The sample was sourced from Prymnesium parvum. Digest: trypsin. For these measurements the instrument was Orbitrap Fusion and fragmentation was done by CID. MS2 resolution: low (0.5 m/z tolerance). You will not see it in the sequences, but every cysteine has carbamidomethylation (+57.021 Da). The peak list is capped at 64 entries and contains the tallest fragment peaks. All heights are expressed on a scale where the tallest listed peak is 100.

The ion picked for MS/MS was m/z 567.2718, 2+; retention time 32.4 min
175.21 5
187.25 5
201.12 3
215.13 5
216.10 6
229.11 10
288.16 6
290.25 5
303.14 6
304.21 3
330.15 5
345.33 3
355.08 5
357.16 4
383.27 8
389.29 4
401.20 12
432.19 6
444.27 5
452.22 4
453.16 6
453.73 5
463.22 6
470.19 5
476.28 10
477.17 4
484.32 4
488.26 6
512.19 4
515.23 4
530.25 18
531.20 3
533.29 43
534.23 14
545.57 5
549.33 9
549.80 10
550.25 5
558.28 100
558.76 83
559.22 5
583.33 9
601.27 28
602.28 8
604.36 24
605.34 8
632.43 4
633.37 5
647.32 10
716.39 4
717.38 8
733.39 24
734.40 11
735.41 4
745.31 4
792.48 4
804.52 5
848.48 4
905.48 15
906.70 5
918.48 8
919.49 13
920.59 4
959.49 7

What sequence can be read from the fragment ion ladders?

The precursor at m/z 567.2718, charge 2+, has a neutral mass of 1132.529 Da.

Here is the y series, read from the C-terminus and starting from water plus a proton (19.018):
y1 175.21: +156.19 = R
y2 290.25: +115.04 = D
y3 389.29: +99.04 = V
y4 476.28: +86.99 = S
y5 533.29: +57.01 = G
y6 604.36: +71.07 = A
y7 733.39: +129.03 = E
y8 804.52: +71.13 = A
y9 905.48: +100.96 = T
Mass difference, last y ion to MH+: 228.06 = perhaps D + L/I, or E + V, or M + P, or N + N (order unknown)

b ions in order from the N-terminus, measured from a proton (1.007):
b2 229.11: +228.10 = perhaps D + L/I, or E + V, or M + P, or N + N (order unknown)
b3 330.15: +101.04 = T
b4 401.20: +71.05 = A
b5 530.25: +129.05 = E
b6 601.27: +71.02 = A
b8 745.31: +144.04 = perhaps G + S (order unknown)
b10 959.49: +214.18 = perhaps D + V, or L/I + T (order unknown)
From the final b ion to the whole peptide (MH+ minus water): 156.04 = R

The steps fix (228.10 Da)TAEAGSVDR, where a mass stands for residues that they leave open.

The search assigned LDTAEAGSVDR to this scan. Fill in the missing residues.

228.10 = LD (calculated 228.111)
Its calculated mass is 1132.536 Da, and the precursor gives 1132.529.

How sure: 99%
Ions assigned:
* 175.21 = y1+
* 201.12 = a2+
* 229.11 = b2+
* 290.25 = y2+
* 330.15 = b3+
* 383.27 = b4-H2O+
* 389.29 = y3+
* 401.20 = b4+
* 476.28 = y4+
* 477.17 = y4+ isotope
* 512.19 = b5-H2O+
* 515.23 = y5-H2O+
* 530.25 = b5+
* 531.20 = b5+ isotope
* 533.29 = y5+
* 534.23 = y5+ isotope
* 558.28 = parent-H2O++
* 583.33 = b6-H2O+
* 601.27 = b6+
* 602.28 = b6+ isotope
* 604.36 = y6+
* 605.34 = y6+ isotope
* 716.39 = y7-NH3+
* 717.38 = a8+
* 733.39 = y7+
* 734.40 = y7+ isotope
* 745.31 = b8+
* 804.52 = y8+
* 905.48 = y9+
* 959.49 = b10+